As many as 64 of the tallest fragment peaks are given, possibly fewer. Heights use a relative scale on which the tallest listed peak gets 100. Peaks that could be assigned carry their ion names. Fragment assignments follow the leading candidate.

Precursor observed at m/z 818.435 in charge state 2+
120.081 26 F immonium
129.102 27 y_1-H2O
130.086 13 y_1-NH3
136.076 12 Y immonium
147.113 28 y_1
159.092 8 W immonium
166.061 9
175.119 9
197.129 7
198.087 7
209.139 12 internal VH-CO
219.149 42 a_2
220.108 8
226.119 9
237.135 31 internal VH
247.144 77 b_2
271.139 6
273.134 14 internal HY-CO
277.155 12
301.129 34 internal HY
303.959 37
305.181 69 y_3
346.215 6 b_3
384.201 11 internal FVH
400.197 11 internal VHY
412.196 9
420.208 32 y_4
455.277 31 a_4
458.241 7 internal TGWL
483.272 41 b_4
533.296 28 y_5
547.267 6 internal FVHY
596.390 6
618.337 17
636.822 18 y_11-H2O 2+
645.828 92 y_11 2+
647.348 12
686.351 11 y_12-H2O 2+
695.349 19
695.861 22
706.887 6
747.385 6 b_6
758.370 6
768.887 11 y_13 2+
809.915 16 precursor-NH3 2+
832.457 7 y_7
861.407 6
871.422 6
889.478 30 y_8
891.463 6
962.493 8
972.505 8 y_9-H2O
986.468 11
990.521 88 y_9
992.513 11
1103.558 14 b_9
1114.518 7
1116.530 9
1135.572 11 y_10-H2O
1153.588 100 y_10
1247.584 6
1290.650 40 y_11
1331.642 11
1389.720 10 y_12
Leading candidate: VFVHYTGWLLDGTK - 99%
Matched intensity: 78%; Cleavages seen: 11 of 13; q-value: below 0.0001; Protein match: Peptidyl-prolyl cis-trans isomerase FKBP4 (FKBP4, Q02790); Location: 53-66; Order taken from the database: W8-L9, G12-T13

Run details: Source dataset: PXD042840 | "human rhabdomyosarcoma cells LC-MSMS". This one is from Homo sapiens. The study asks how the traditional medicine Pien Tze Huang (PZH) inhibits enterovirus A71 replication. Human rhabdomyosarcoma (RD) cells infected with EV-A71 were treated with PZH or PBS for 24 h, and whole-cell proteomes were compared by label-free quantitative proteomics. Conditions of this sample: strain: RD cell line; EV-A71 strain H; material: cells; medium: DMEM with 2% FBS; treatment: EV-A71 infection + Pien Tze Huang; dose: 20 µg/mL Pien Tze Huang; MOI 0.01; time: 24 h. The peptides come from proteins digested with trypsin. For these measurements the instrument was Q Exactive HF and fragmentation was done by HCD.